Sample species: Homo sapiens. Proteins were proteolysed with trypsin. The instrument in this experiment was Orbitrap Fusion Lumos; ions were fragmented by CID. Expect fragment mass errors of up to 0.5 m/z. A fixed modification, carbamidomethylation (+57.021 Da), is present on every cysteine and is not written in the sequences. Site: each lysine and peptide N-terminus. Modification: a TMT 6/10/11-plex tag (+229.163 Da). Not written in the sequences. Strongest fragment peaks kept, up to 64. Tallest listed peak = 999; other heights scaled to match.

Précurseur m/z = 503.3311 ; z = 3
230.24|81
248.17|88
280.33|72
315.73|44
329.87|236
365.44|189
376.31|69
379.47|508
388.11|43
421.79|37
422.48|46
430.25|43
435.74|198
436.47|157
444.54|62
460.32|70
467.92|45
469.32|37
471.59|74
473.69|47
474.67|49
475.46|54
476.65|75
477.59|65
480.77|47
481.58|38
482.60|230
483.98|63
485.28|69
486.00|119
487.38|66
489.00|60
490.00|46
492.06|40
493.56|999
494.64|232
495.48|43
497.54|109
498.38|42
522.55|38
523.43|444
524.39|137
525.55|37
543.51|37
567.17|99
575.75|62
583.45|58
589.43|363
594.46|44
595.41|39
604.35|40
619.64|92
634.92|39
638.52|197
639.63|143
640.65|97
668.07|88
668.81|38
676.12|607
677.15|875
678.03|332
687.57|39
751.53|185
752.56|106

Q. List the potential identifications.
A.
1. KAVIDFK, probability 0.98

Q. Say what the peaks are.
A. b2(2+) = 329.87; b3(2+) = 379.47; b4(2+) = 435.74; b5(2+) = 493.56; parent-18(3+) = 497.54; y2 = 523.43; y2 13C = 524.39; b6(2+) = 567.17; y3 = 638.52; y4 = 751.53; y4 13C = 752.56

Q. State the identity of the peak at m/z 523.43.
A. It is y2 at m/z 523.43: the last 2 residues (FK), charge 1+.